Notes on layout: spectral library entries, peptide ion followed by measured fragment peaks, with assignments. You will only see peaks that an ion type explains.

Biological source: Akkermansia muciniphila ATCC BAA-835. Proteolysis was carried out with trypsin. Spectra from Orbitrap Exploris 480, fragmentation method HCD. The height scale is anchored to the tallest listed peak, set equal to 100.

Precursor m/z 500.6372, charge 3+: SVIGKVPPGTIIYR
159.113 100 a2
175.119 8 y1
186.124 17 GK internal
187.108 25 b2
199.180 12 II-28 internal
227.175 5 II internal
285.192 7 GKV internal
299.208 16 IGK internal
338.183 6 y2
398.276 38 VIGK internal
410.240 7 y7^2
449.761 10 y8-18^2
451.266 16 y3
458.766 47 y8^2
564.351 9 y4
584.378 9 b6
647.388 5 y5-18
665.402 5 y5
722.421 13 y6
801.467 5 y7-18
819.473 26 y7
898.514 14 y8-18
916.525 91 y8
1015.593 9 y9
Confidence in the match: confident, 99%

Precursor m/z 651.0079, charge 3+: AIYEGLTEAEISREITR
136.076 41 immonium Y
157.133 49 a2
175.119 7 y1
185.128 18 b2
265.118 11 YE-28 internal
293.113 8 YE internal
348.191 4 b3
350.133 6 YEG internal
537.798 7 y9^2
602.318 5 y10^2
652.844 24 y11^2
709.384 9 y12^2
737.897 80 y13^2
748.389 4 b7
793.414 10 y14-18^2
802.418 49 y14^2
874.945 3 y15-18^2
883.952 100 y15^2
Confidence in the match: confident, 99%

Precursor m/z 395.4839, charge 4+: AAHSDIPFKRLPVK
110.071 28 immonium H
115.086 14 a2
129.102 29 y1-18
130.086 21 y1-17
147.113 28 y1
209.102 8 AH internal
241.603 10 b5^2
280.140 17 b3
328.883 33 y8^3
340.125 22 HSD internal
359.965 10 y12^4
360.214 12 y12^4 isotope
370.761 9 y6^2
411.161 11 AHSD internal
444.294 37 y7^2
453.207 9 HSDI internal
464.188 15 b5-18
479.618 16 y12^3
482.199 70 b5
484.311 11 y8-17^2
492.821 100 y8^2
549.364 7 y9^2
595.282 13 b6
612.419 10 y5
642.410 10 PFKRL internal
650.391 7 y11^2
740.515 17 y6
887.581 19 y7
Confidence in the match: confident, 99%

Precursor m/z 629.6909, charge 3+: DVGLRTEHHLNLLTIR
110.071 100 immonium H
175.119 20 y1
187.108 21 a2
490.306 37 y8^2
502.337 13 y4
523.262 37 b9^2
558.834 11 y9^2
579.806 16 b10^2
591.350 23 y15^3
615.424 16 y5
624.017 18 p-17^3
636.827 17 b11^2
693.370 9 b12^2
729.462 77 y6
743.406 9 a7
771.399 27 b7
828.476 11 y14-17^2
836.982 20 y14^2
842.547 67 y7
880.466 10 a8
908.459 91 b8
979.603 8 y8
Confidence in the match: confident, 99%